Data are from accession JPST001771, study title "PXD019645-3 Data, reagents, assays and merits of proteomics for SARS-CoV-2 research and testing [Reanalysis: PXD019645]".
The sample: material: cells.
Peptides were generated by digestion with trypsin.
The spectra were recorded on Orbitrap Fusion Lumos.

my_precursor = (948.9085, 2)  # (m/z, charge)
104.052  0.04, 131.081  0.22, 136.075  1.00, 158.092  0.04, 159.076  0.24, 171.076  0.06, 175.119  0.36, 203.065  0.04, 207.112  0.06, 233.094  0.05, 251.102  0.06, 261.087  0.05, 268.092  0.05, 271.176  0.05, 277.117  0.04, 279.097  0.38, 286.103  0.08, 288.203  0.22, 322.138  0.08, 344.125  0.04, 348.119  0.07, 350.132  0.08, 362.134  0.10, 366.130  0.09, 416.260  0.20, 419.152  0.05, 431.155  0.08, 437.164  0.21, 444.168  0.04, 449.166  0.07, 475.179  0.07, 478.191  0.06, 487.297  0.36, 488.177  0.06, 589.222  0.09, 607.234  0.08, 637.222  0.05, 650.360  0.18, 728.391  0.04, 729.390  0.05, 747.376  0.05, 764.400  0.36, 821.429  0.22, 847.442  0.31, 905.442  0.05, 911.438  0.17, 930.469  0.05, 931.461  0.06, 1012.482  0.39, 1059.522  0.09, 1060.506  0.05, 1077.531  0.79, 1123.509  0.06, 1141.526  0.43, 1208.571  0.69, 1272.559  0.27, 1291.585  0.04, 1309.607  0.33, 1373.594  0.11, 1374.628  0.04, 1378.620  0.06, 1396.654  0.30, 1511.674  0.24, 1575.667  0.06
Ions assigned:
- 175.119: y1
- 288.203: y2
- 416.260: y3
- 487.297: y4
- 650.360: y5
- 764.400: y6
- 911.438: y7
- 1012.482: y8
- 1141.526: y9
- 1272.559: y10
- 1575.667: y13
- 159.076: b2
- 322.138: b3
- 437.164: b4
- 158.092: y1-NH3
- 271.176: y2-NH3
- 747.376: y6-NH3
- 847.442: y7-CH4SO
- 1077.531: y9-CH4SO
- 1123.509: y9-H2O
- 1208.571: y10-CH4SO
- 1309.607: y11-CH4SO
- 1396.654: y12-CH4SO
- 1511.674: y13-CH4SO
- 419.152: b4-H2O
- 607.234: b6-H2O
- 131.081: a2
- 203.065: int. DS
- 233.094: int. TM
- 251.102: int. YD-CO
- 261.087: int. ME
- 279.097: int. YD
- 344.125: int. TME-H2O
- 348.119: int. YDS-H2O
- 350.132: int. AYD
- 362.134: int. TME
- 366.130: int. YDS
- 449.166: int. STME
- 104.052: imm M
- 136.075: imm Y
Match: SAYDSTMETM(+15.99)NYAQIR
ID confidence: 99%
Formula: C78H121N21O30S2 | Calculated mass: 1895.8030 Da | Mass error: -0.3 ppm | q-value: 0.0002 | Measured neutral mass: 1895.802 Da